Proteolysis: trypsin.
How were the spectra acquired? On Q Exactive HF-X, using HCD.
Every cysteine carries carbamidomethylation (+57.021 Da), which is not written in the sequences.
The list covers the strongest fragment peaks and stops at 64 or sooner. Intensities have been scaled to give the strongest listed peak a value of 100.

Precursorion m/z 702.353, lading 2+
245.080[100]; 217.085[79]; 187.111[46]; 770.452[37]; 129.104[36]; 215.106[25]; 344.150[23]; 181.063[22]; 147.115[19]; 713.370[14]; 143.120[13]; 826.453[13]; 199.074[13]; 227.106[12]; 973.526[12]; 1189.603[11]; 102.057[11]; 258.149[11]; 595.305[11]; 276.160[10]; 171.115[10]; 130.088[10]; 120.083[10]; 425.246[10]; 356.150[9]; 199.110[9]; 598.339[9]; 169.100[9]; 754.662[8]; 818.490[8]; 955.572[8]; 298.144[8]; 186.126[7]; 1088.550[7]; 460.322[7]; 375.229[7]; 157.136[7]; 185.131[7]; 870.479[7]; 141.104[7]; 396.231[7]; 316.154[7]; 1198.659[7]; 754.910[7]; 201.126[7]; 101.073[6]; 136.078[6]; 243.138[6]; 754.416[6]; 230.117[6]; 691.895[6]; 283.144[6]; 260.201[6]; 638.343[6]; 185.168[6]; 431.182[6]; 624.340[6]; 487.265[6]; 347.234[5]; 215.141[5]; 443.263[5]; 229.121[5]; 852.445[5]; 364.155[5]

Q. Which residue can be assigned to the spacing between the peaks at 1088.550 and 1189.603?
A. The step is 101.053; threonine (T) has residue mass 101.048 and matches it.

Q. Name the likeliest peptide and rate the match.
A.
1) DVTDFLDSHNIK (near certain)

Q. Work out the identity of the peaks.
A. 120.083 imm. F; 129.104 y1-H2O; 130.088 y1-NH3; 147.115 y1; 187.111 a2; 215.106 b2; 260.201 y2; 298.144 b3-H2O; 316.154 b3; 364.155 int(TDF); 431.182 b4; 487.265 y8^2; 595.305 y10^2; 598.339 y5; 713.370 y6; 826.453 y7; 973.526 y8; 1088.550 y9; 1189.603 y10

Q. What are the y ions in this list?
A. y1, y2, y5, y6, y7, y8, y9 and y10.

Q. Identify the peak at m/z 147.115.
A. m/z 147.115 is due to y1, that is, the last residue (K), charge 1+.

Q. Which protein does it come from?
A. Alpha/beta hydrolase (CNY62_08615, A0A1D2LXF3, Brochothrix thermosphacta), residues 311 to 322.